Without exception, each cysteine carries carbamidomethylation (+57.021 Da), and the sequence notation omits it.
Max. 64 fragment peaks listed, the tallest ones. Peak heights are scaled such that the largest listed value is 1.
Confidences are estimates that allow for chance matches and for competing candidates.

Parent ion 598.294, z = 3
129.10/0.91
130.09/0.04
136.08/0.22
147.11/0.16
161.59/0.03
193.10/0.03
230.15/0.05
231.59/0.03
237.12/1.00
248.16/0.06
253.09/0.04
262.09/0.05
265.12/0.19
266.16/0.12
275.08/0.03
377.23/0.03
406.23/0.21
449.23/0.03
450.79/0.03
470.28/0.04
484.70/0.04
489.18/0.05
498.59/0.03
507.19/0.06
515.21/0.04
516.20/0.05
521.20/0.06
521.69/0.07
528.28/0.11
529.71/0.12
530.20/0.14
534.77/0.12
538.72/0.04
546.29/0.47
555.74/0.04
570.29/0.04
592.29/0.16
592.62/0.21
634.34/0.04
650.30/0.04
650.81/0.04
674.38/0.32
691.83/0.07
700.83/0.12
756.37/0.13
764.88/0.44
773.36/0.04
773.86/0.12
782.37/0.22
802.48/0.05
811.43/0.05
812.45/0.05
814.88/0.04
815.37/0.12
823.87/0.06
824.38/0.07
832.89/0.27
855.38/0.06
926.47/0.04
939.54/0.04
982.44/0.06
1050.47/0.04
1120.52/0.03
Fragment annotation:
* 147.11 = y1+ +K
* 248.16 = y2+ +T
* 449.23 = y4+ +SN
* 546.29 = y5+ +P
* 674.38 = y6+ +K
* 811.43 = y7+ +H
* 406.23 = y7++
* 926.47 = y8+ +D
* 570.29 = y10++ +NV
* 650.30 = y11++ +C
* 700.83 = y12++ +T
* 782.37 = y13++ +Y
* 832.89 = y14++ +T
* 230.15 = b2+ +KT
* 982.44 = b8+
* 773.36 = b13++
* 823.87 = b14++ +T
* 129.10 = y1-H2O+
* 130.09 = y1-NH3+
* 528.28 = y5-H2O+
* 691.83 = y12-H2O++
* 773.86 = y13-NH3++
* 824.38 = y14-NH3++
* 814.88 = b14-H2O++
* 815.37 = b14-NH3++
* 592.29 = precursor-H2O+++
* 592.62 = precursor-NH3+++
* 237.12 = internal TY-CO
* 253.09 = internal DH
* 262.09 = internal TC
* 265.12 = internal TY
* 266.16 = internal HK
* 275.08 = internal CN
* 489.18 = internal CNVD
* 136.08 = imm(Y)
Top candidate: KTYTCNVDHKPSNTK
Assignment confidence: high
PTMs: only the fixed ones; Elemental formula: C75H121N23O26S; Intensity explained: 75%; Bond coverage: 12 of 14; Taxon: Homo sapiens; Residues the ladder does not order: N6-V7, S12-N13

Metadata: Sample origin: Homo sapiens. Fragmented using HCD.